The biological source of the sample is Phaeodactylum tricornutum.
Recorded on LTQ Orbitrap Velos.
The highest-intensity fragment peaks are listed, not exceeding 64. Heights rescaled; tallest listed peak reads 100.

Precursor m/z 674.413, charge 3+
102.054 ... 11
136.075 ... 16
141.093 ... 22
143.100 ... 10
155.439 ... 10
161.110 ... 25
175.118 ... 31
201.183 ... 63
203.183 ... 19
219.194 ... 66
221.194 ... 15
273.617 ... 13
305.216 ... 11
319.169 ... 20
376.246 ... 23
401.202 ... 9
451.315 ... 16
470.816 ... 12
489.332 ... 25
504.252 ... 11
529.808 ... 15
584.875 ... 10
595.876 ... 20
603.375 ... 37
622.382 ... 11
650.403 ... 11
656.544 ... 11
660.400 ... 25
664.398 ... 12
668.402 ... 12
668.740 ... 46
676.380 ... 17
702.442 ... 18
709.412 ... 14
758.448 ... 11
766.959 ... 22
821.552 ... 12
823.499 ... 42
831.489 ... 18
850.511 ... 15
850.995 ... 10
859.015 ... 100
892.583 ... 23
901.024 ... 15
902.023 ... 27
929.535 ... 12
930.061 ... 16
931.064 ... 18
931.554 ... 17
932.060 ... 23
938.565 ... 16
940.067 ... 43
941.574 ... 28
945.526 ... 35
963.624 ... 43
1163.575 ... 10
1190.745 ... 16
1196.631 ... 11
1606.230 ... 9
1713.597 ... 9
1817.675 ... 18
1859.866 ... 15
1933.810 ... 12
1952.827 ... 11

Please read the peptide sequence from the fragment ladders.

In neutral form, the 3+ precursor at m/z 674.413 has a mass of 2020.217 Da.

y ladder from the C-terminus, baseline water + proton = 19.018:
y1 175.118: +156.100 = R
y? 821.552: +646.434 = an unassigned stretch
y? 892.583: +71.031 = A
y? 963.624: +71.041 = A
y? 1190.745: +227.121 = a gap that may be A + R, or L/I + N, or Q + V (this step gives no order)
What is left from the last y ion to MH+: 830.48 = an unassigned stretch

b series, read from the N-terminus, beginning at a proton (1.007):
b1 376.246: +375.239 = A with the terminal +304.21
b2 489.332: +113.086 = L/I
b3 603.375: +114.043 = N
b4 702.442: +99.067 = V
b5 831.489: +129.047 = E
b6 945.526: +114.037 = N

The complement of y 963.624 lies 113.08 from b 945.526: L/I

So far the sequence reads [+304.2054]-ALNVENLAA[646.434 Da]R, with masses in place of the unread parts. L stands for leucine or isoleucine, which have the same mass.

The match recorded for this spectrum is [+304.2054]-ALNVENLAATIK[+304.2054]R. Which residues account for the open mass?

TIK[+304.2054] weighs 646.432, for the gap of 646.434.
Total: 2020.225 Da calculated, 2020.217 Da from the precursor.

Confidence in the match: 99%
Peaks accounted for:
| m/z | ion |
|---|---|
| 102.054 | immonium E |
| 175.118 | y1 |
| 305.216 | tag ion |
| 376.246 | b1 |
| 489.332 | b2 |
| 595.876 | y8(2+) |
| 603.375 | b3 |
| 660.400 | y9(2+) |
| 668.402 | prec-H2O(3+) |
| 668.740 | prec-NH3(3+) |
| 702.442 | b4 |
| 758.448 | y11-NH3(2+) |
| 766.959 | y11(2+) |
| 821.552 | y4 |
| 823.499 | y12(2+) |
| 831.489 | b5 |
| 892.583 | y5 |
| 945.526 | b6 |
| 963.624 | y6 |
| 1190.745 | y8 |